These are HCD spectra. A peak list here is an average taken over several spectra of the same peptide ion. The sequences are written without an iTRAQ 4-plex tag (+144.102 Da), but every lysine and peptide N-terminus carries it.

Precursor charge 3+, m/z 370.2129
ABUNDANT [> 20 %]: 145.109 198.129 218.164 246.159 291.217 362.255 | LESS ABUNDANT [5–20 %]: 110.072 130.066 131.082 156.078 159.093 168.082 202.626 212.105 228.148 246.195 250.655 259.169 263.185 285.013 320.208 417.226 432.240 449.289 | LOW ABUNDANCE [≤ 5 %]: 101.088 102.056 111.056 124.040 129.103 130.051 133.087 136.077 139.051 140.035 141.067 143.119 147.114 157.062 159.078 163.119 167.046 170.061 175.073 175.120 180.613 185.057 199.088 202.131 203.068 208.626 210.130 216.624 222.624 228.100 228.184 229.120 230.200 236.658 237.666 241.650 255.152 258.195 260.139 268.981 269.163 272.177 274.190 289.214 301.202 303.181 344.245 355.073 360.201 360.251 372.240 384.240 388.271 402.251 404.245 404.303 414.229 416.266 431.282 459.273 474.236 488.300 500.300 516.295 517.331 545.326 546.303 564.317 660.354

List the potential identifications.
{"TWLDSAK": "99%"}

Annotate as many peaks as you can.
131.08 = int(SA-CO), 141.07 = int(SA-H2O), 145.11 = whole tag, 159.08 = int(SA), 159.09 = imm W, 175.07 = int(DS-CO), 185.06 = int(DS-H2O), 203.07 = int(DS), 218.16 = a1, 229.12 = int(LD), 246.16 = b1, 274.19 = y1-NH3, 291.22 = y1, 344.25 = y2-H2O, 362.26 = y2, 404.25 = a2, 414.23 = b2-H2O, 431.28 = y3-H2O, 432.24 = b2, 449.29 = y3, 517.33 = a3, 545.33 = b3, 546.30 = y4-H2O, 564.32 = y4, 660.35 = b4

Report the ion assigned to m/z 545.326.
That's b3 at m/z 545.326, in other words the first 3 residues (TWL), charge 1+.

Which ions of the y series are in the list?
y1, y2, y3 and y4.

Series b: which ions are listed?
b1, b2, b3 and b4.